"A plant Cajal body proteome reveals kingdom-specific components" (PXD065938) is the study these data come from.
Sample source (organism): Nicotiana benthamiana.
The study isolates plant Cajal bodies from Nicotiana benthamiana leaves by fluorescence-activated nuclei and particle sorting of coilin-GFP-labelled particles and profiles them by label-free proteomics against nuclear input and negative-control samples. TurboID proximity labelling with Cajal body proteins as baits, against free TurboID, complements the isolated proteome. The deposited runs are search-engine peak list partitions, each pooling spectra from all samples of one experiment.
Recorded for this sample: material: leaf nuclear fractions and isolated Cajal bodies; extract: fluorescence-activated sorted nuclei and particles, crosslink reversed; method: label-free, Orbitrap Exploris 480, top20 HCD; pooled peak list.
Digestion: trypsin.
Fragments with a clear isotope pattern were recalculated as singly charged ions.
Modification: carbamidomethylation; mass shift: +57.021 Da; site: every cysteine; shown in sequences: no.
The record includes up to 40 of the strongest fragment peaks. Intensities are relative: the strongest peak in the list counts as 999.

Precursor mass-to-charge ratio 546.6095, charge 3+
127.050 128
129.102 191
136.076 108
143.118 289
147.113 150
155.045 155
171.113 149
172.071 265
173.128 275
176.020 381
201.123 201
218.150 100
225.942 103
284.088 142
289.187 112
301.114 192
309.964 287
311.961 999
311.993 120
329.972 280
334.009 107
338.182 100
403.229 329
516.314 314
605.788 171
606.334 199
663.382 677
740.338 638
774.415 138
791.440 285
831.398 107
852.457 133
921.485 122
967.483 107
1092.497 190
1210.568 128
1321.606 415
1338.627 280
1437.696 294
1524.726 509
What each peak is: y13 (1524.726) | y11-NH3 (1321.606) | y12 (1437.696) | y11 (1338.627) | a2 (173.128) | b2 (201.123) | y10^2 (605.788) | y7 (852.457) | y10 (1210.568) | Y immonium (136.076) | y8 (967.483) | y2 (338.182)
Suggested sequence: ISVQNEDGTKVEYR - 99%
Modifications: none
Calculated mass: 1636.8057 Da
Precursor error: +0.6 ppm
Cleavages seen: 7 of 13
Neutral mass: 1636.807 Da
Residues whose order the peaks leave open: N5-E6, G8-E12, Y13-R14